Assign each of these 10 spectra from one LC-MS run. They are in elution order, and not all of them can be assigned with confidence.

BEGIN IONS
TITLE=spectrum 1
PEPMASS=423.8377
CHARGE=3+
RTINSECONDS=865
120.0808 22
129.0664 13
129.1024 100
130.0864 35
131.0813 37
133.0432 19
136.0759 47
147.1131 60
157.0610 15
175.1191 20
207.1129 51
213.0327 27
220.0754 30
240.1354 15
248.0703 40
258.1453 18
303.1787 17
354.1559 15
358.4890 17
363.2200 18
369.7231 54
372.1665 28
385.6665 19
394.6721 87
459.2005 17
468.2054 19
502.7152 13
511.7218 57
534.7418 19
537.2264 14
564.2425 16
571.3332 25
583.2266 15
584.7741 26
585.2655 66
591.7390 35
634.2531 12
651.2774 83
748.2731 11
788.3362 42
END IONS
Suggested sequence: SC(+57.02)SFHSC(+57.02)QQ(+0.98)K
ID confidence: possible
Next best: SC(+57.02)SFHSC(+57.02)Q(+0.98)QK [possible]
Neutral mass: 1268.491 Da
Annotation (first sequence): {"y1": 147.1131, "y4": 564.2425, "y5": 651.2774, "y6": 788.3362, "y6++": 394.6721, "y7++": 468.2054, "y8++": 511.7218, "y9++": 591.7390, "b2": 248.0703, "y1-H2O": 129.1024, "y1-NH3": 130.0864, "y2-H2O": 258.1453, "y5-NH3": 634.2531, "y6-H2O++": 385.6665, "y7-H2O++": 459.2005, "y8-H2O++": 502.7152, "y9-NH3++": 583.2266, "a2": 220.0754, "int SFH-H2O": 354.1559, "int SFH": 372.1665, "imm. F": 120.0808, "imm. C(cam)": 133.0432}

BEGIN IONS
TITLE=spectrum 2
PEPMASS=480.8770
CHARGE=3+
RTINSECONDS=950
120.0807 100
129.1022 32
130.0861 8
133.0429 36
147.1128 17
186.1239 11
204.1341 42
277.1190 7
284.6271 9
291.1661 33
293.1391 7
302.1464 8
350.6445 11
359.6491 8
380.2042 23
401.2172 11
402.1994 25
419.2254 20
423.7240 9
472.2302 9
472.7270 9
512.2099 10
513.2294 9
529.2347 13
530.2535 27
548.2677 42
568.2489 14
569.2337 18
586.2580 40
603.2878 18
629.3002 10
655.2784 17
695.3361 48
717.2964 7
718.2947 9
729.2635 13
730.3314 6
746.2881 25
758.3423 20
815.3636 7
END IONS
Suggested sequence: QREN(+0.98)GC(+57.02)FEQSGK
ID confidence: probable
Precursor error: -0.5 ppm; Neutral mass: 1439.609 Da
Annotation: {"y1": 147.1128, "y2": 204.1341, "y3": 291.1661, "y4": 419.2254, "y5": 548.2677, "y6": 695.3361, "b4": 529.2347, "b5": 586.2580, "b6": 746.2881, "y1-H2O": 129.1022, "y1-NH3": 130.0861, "y2-H2O": 186.1239, "y4-H2O": 401.2172, "y4-NH3": 402.1994, "y5-H2O": 530.2535, "b4-NH3": 512.2099, "b5-H2O": 568.2489, "b5-NH3": 569.2337, "b5-H2O++": 284.6271, "b6-NH3": 729.2635, "a6": 718.2947, "int FE": 277.1190, "imm. F": 120.0807, "imm. C(cam)": 133.0429}

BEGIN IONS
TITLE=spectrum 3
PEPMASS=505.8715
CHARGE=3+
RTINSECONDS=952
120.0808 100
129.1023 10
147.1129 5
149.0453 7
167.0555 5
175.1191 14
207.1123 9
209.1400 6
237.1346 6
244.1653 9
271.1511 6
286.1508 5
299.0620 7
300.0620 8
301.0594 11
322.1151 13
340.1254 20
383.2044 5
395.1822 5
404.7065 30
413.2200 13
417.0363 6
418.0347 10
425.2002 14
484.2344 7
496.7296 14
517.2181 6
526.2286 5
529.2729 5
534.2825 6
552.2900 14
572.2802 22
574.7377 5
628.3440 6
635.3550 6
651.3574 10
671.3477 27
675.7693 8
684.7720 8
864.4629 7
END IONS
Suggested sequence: FSDDSDHVERER with an aluminium ion in place of three protons (+23.958 Da) (unlocalised)
ID confidence: possible
Neutral mass: 1514.593 Da
Annotation: {"y1": 175.1191, "y6++": 413.2200, "y8++": 526.2286, "y11++": 684.7720, "y2-H2O": 286.1508, "y4-NH3": 572.2802, "y5-NH3": 671.3477, "y6-NH3++": 404.7065, "y8-H2O++": 517.2181, "y9-H2O++": 574.7377, "y11-H2O++": 675.7693, "a2": 207.1123, "int HV-CO": 209.1400, "int HV": 237.1346, "imm. F": 120.0808}

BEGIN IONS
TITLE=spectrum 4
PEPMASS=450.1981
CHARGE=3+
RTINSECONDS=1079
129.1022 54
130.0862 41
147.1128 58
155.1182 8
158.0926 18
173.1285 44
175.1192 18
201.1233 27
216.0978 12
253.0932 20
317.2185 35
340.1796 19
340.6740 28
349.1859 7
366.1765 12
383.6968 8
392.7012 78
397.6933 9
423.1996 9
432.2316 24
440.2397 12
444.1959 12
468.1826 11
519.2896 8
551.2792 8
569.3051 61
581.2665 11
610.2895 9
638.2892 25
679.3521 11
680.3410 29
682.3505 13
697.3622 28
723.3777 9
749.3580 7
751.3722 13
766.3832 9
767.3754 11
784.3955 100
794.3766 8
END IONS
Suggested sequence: no confident match
Neutral mass: 1347.572 Da

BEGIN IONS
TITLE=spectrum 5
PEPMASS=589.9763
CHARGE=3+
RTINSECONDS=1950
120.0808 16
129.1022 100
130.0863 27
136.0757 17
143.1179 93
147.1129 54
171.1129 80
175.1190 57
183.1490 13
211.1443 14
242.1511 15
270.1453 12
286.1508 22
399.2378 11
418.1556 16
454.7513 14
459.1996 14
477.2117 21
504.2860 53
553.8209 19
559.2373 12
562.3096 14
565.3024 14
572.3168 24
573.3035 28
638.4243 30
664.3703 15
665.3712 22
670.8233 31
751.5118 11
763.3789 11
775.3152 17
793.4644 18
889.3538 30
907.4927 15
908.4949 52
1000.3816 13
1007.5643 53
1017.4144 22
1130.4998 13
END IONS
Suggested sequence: KLSVPIIQNSQ(+0.98)C(+57.02)SHR
ID confidence: probable
Precursor error: -1.5 ppm; Neutral mass: 1766.907 Da
Annotation: {"y1": 175.1190, "y4": 559.2373, "y6": 775.3152, "y7": 889.3538, "y8": 1017.4144, "y9": 1130.4998, "y11++": 670.8233, "b6": 638.4243, "b7": 751.5118, "y8-NH3": 1000.3816}

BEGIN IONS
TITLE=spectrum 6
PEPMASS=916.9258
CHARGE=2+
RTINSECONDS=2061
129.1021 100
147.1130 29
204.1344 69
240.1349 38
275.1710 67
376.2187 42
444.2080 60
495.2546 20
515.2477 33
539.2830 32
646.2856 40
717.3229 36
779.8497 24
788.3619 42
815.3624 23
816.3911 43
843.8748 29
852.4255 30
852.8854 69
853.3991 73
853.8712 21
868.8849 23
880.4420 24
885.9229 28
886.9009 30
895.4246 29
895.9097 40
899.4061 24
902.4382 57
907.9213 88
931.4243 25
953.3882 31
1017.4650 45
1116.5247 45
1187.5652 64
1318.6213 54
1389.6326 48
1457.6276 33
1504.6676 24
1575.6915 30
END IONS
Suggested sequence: KEADAMAVDGGQVYTAGK plus a sodium ion in place of a proton (+21.982 Da), site not determined
ID confidence: probable
Neutral mass: 1831.837 Da
Annotation: {"y1": 147.1130, "y2": 204.1344, "y3": 275.1710, "y4": 376.2187, "y5": 539.2830, "y9": 880.4420, "y10": 1017.4650, "y11": 1116.5247, "y12": 1187.5652, "y13": 1318.6213, "y14": 1389.6326, "y15": 1504.6676, "y16": 1575.6915, "y16++": 788.3619, "y17++": 852.8854, "b4": 444.2080, "b5": 515.2477, "b6": 646.2856, "b7": 717.3229, "b8": 816.3911, "b9": 953.3882, "b14": 1457.6276, "b15++": 779.8497, "b16++": 815.3624, "b17++": 843.8748, "y1-H2O": 129.1021, "b2-H2O": 240.1349, "precursor-H2O++": 907.9213}

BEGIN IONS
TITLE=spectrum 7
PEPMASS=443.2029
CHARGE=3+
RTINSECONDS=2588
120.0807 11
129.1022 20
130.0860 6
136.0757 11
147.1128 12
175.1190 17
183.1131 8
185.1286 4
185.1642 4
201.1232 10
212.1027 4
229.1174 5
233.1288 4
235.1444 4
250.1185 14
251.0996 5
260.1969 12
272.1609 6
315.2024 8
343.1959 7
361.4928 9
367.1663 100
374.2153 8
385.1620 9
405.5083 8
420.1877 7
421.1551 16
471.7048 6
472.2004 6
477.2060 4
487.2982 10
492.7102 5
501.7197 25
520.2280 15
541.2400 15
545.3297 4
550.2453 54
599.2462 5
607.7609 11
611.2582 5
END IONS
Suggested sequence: LDPYAQDLQAR, carrying a calcium ion in place of two protons (+37.947 Da) at an undetermined site
ID confidence: probable
Protein match: Apolipoprotein A-IV (A0A8C4DD04); Protein's organism: Dicentrarchus labrax; Neutral mass: 1326.587 Da
Annotation: {"y1": 175.1190, "y3": 374.2153, "y4": 487.2982, "y7++": 420.1877, "y8++": 501.7197, "y9++": 550.2453, "y9+++": 367.1663, "y10++": 607.7609, "y10+++": 405.5083, "b2": 229.1174, "y8-H2O++": 492.7102, "y9-H2O++": 541.2400, "y10-NH3++": 599.2462, "a2": 201.1232, "imm. Y": 136.0757}

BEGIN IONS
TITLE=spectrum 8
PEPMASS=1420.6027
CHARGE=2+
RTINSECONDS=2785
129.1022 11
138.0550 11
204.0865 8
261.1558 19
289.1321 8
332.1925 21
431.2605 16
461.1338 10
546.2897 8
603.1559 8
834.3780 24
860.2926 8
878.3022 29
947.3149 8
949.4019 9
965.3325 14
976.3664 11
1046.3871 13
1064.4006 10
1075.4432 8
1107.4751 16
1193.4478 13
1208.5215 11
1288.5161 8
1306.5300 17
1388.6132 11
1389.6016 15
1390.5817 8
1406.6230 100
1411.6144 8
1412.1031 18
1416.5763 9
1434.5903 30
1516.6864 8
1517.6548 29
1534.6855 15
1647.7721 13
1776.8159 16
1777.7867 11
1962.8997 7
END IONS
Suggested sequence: C(+39.99)SETC(+57.02)KESVEIQPTTGTDC(+57.02)QDVANK
ID confidence: likely
Neutral mass: 2839.191 Da
Annotation: {"y2": 261.1558, "y3": 332.1925, "y4": 431.2605, "y5": 546.2897, "y7": 834.3780, "y8": 949.4019, "y10": 1107.4751, "y11": 1208.5215, "y13": 1406.6230, "y14": 1534.6855, "y15": 1647.7721, "y16": 1776.8159, "y18": 1962.8997, "b4": 461.1338, "b7": 878.3022, "b8": 965.3325, "b9": 1064.4006, "b10": 1193.4478, "b11": 1306.5300, "b12": 1434.5903, "y1-H2O": 129.1022, "y13-H2O": 1388.6132, "y13-NH3": 1389.6016, "y14-H2O": 1516.6864, "y14-NH3": 1517.6548, "b5-H2O": 603.1559, "b7-H2O": 860.2926, "b8-H2O": 947.3149, "b9-H2O": 1046.3871, "b11-H2O": 1288.5161, "b12-H2O": 1416.5763, "precursor-H2O++": 1411.6144, "precursor-NH3++": 1412.1031, "int C(+57.02)K": 289.1321}

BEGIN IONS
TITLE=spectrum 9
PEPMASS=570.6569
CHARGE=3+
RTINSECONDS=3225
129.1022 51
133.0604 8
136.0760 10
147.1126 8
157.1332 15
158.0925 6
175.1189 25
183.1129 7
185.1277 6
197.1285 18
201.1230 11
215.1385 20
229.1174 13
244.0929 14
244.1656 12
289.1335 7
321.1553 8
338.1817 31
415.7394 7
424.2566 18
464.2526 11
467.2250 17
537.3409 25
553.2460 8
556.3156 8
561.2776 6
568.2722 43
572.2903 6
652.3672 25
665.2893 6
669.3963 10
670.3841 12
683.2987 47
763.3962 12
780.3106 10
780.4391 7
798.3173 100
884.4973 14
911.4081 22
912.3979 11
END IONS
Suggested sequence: LN(+0.98)GDVVKVPLLYHNK
ID confidence: likely
Neutral mass: 1708.949 Da
Annotation: {"y1": 147.1126, "y4": 561.2776, "y7": 884.4973, "b2": 229.1174, "y1-H2O": 129.1022, "a2": 201.1230, "imm. Y": 136.0760}

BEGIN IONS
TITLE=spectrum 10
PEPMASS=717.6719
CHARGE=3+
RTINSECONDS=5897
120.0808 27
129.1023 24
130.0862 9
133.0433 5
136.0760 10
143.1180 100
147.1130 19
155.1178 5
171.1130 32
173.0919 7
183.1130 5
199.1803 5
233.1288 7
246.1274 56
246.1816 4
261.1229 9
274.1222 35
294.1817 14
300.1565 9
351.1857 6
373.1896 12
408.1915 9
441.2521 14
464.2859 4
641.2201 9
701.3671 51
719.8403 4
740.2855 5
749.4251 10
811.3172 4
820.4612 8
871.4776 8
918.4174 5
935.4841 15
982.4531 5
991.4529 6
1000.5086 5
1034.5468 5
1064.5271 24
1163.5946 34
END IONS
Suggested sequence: GLEMDAVAVNEEGIPYFFK, carrying a sodium ion in place of a proton (+21.982 Da) at an undetermined site
ID confidence: possible
Neutral mass: 2149.994 Da
Annotation: {"y1": 147.1130, "y2": 294.1817, "y3": 441.2521, "y5": 701.3671, "y5++": 351.1857, "y7": 871.4776, "y8": 1000.5086, "b2": 171.1130, "b3": 300.1565, "y1-H2O": 129.1023, "y1-NH3": 130.0862, "a2": 143.1180, "int PY-CO": 233.1288, "int PY": 261.1229, "int PYF": 408.1915, "imm. F": 120.0808, "imm. Y": 136.0760}

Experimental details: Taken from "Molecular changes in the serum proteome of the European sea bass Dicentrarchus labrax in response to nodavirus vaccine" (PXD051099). Sample from Dicentrarchus labrax. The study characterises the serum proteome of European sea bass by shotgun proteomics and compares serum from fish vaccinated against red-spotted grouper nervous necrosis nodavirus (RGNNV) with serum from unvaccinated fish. Sample conditions: material: blood serum. Protein cleavage by trypsin. The experiment used Orbitrap Exploris 480 as its mass spectrometer.